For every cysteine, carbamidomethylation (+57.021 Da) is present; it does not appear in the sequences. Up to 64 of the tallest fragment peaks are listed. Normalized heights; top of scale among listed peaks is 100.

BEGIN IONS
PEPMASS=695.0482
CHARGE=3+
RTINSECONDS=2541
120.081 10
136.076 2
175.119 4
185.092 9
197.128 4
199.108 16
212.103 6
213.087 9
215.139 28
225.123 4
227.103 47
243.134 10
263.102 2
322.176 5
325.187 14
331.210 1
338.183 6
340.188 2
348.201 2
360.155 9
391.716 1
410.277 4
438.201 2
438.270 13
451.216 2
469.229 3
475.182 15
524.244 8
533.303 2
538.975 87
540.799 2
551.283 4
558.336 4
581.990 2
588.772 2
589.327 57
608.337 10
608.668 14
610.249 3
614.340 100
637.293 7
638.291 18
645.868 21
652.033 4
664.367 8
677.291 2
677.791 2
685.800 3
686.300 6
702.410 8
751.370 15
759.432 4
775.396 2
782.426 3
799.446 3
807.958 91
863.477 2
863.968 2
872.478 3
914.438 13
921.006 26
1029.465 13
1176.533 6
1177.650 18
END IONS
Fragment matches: y(1)+ +R 175.119, y(3)+ +GV 331.210, y(6)+ +GAV 558.336, y(7)++ +H 348.201, y(8)+ +S 782.426, y(8)++ 391.716, y(11)++ +GQL 540.799, y(12)+ +P 1177.650, y(12)++ 589.327, y(13)++ +L 645.868, y(14)++ +L 702.410, y(15)++ +N 759.432, y(16)++ +P 807.958, y(17)++ +E 872.478, y(17)+++ 581.990, y(18)++ +P 921.006, y(18)+++ 614.340, y(19)+++ +L 652.033, b(2)+ +EL 243.134, b(3)+ +P 340.188, b(4)+ +E 469.229, y(16)-NH3++ 799.446, y(17)-H2O++ 863.477, y(17)-NH3++ 863.968, b(2)-H2O+ 225.123, b(3)-H2O+ 322.176, b(4)-H2O+ 451.216, b(7)-H2O+ 775.396, a(2)+ 215.139, internal-PNL 325.187, internal-LSH 338.183, internal-PEPN 438.201, internal-PNLL 438.270, internal-PEPNL 551.283, internal-PEPNLL 664.367
Best match: ELPEPNLLPGQLSHGAVGVR, probability 0.99
Modified residues: none | Chemical formula: C92H151N27O28 | Monoisotopic mass: 2082.1222 Da | Matched intensity: 57% | Stretches of unproven order: G10-L12, G15-V17, G18-V19

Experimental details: Experimental condition: run type: standard. Spectra were acquired by HCD fragmentation. Material: synthetic peptides.